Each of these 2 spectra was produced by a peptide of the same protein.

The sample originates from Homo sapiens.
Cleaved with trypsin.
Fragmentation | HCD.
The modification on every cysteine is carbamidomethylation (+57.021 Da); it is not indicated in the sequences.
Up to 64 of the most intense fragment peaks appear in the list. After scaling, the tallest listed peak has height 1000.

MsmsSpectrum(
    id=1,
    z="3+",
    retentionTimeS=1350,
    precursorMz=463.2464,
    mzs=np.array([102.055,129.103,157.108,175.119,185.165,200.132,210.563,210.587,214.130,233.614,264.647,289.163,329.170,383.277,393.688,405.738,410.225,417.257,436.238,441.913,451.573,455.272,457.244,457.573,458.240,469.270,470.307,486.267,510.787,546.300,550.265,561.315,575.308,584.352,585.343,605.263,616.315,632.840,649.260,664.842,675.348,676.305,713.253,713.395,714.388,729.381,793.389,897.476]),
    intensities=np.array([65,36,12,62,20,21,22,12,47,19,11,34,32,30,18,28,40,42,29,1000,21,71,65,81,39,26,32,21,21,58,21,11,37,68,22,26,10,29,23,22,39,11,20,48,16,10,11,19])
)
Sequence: RLLSNEEEKNR [99%]
Annotation: E immonium (102.055) | y1-H2O (157.108) | y1 (175.119) | y4-H2O++ (264.647) | y2 (289.163) | y5-H2O++ (329.170) | b3 (383.277) | y6-H2O++ (393.688) | y3 (417.257) | prec-H2O+++ (457.244) | prec-NH3+++ (457.573) | b4 (470.307) | y4 (546.300) | b5 (584.352) | y10++ (616.315) | y5 (675.348) | b6 (713.395)

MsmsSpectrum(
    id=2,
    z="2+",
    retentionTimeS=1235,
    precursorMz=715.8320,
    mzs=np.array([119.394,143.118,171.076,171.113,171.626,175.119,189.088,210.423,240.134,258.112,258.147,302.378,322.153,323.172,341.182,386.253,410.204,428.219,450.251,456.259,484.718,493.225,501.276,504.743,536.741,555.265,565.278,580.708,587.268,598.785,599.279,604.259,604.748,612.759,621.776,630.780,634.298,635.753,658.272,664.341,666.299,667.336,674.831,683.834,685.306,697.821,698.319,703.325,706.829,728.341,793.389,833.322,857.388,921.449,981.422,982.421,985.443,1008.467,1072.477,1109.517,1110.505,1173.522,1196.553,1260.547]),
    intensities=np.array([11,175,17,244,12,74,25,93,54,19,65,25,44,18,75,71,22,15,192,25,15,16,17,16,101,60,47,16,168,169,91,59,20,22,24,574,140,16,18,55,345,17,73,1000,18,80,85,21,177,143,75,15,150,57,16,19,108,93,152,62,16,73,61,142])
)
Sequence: VASTSQEYDKM(+15.99)R [99%]
Annotation: a2 (143.118) | internal-ST-H2O (171.076) | b2 (171.113) | y1 (175.119) | internal-ST (189.088) | b3-H2O (240.134) | b3 (258.147) | y2 (322.153) | b4-H2O (341.182) | y3-CH4SO (386.253) | b5-H2O (428.219) | y3 (450.251) | y7++ (493.225) | y4-CH4SO (501.276) | y8-CH4SO++ (504.743) | y8++ (536.741) | b10++ (555.265) | y4 (565.278) | y9++ (587.268) | y10-CH4SO++ (598.785) | y10-H2O++ (621.776) | y10++ (630.780) | y11-CH4SO++ (634.298) | y5-CH4SO (664.341) | y11++ (666.299) | prec-CH4SO++ (683.834) | b7 (703.325) | prec-H2O++ (706.829) | y5 (728.341) | y6-CH4SO (793.389) | y6 (857.388) | y7-CH4SO (921.449) | b9 (981.422) | b9 isotope (982.421) | y7 (985.443) | y8 (1072.477) | b10 (1109.517) | y9 (1173.522) | y10-CH4SO (1196.553) | y10 (1260.547)

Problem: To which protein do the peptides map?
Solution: Cyclin-G-associated kinase (GAK, O14976).

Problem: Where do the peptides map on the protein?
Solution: RLLSNEEEKNR (70-80), VASTSQEYDKMR (608-619).

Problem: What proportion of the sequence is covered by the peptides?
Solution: That is 23 of 1311 residues, so 2%.